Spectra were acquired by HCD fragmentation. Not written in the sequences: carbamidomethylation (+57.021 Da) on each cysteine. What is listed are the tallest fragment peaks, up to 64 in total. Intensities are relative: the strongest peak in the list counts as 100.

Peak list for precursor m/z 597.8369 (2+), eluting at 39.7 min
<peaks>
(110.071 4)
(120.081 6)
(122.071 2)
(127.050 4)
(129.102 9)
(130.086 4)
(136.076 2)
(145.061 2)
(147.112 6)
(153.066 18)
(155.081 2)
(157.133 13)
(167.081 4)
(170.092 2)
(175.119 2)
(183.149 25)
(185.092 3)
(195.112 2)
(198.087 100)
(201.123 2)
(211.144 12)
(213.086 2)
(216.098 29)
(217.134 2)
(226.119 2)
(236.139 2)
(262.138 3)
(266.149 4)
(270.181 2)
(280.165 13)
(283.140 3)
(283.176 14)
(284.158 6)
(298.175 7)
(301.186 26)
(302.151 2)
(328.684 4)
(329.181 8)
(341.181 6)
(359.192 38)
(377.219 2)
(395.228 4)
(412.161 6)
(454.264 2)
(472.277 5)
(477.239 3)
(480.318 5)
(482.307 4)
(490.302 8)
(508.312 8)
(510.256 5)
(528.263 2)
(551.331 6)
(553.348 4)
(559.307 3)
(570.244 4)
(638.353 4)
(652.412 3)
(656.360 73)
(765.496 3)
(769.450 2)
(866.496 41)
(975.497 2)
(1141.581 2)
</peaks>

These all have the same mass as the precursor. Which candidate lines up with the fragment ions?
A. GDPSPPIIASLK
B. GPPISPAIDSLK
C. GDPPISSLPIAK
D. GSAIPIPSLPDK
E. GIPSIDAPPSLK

Option D: GSAIPIPSLPDK.

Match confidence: 0.99
Identified fragments:
y1 147.112
y2 262.138
y3 359.192
y4 472.277
y5 559.307
y6 656.360
y6^2 328.684
y7 769.450
y8 866.496
b2 145.061
b3 216.098
b4 329.181
y1-H2O 129.102
y1-NH3 130.086
y3-H2O 341.181
y4-H2O 454.264
y6-H2O 638.353
b2-H2O 127.050
b3-H2O 198.087
a4 301.186
PS-H2O internal 167.081
IP-CO internal 183.149
PS internal 185.092
SL internal 201.123
IP internal 211.144
PD internal 213.086
IPS-H2O internal 280.165
IPS internal 298.175
PIPS internal 395.228
PIPSL internal 508.312
PSLPD internal 510.256